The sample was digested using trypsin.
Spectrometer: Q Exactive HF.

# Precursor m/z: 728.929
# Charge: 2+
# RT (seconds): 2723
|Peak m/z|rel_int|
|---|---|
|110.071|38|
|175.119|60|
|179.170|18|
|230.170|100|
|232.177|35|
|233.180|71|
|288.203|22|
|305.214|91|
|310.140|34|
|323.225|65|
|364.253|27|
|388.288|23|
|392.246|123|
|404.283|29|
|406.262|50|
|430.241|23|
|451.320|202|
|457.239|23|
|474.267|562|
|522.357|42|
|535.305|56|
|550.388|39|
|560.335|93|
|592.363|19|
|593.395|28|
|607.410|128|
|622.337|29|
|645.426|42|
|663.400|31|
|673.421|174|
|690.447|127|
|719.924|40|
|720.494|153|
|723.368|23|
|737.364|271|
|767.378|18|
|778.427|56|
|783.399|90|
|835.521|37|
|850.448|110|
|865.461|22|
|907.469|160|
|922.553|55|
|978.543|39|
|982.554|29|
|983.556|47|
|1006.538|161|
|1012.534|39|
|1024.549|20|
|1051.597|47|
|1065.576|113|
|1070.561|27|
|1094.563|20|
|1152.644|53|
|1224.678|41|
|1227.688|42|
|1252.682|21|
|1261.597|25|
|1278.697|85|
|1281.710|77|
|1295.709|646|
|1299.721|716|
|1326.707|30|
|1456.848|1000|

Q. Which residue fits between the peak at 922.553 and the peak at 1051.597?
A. The spacing comes out at 129.044. That corresponds to glutamate (E), residue mass 129.043.

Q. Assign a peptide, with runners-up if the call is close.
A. [TMTpro]-TESDLGVK[TMTpro], 99%

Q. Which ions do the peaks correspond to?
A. 305.214 [tag ion], 406.262 [b1], 451.320 [y1], 535.305 [b2], 550.388 [y2], 607.410 [y3], 622.337 [b3], 719.924 [precursor-H2O++], 720.494 [y4], 737.364 [b4], 835.521 [y5], 850.448 [b5], 907.469 [b6], 922.553 [y6], 978.543 [a7], 1006.538 [b7], 1051.597 [y7], 1456.848 [precursor]
Another precursor seems to contribute: [TMTpro]-VSTADSTQVDGGAPAAK[TMTpro] (3+, m/z 728.40): 522.357 [y2], 592.363 [b3], 593.395 [y3], 663.400 [b4], 690.447 [y4], 778.427 [b5], 865.461 [b6], 1094.563 [b8]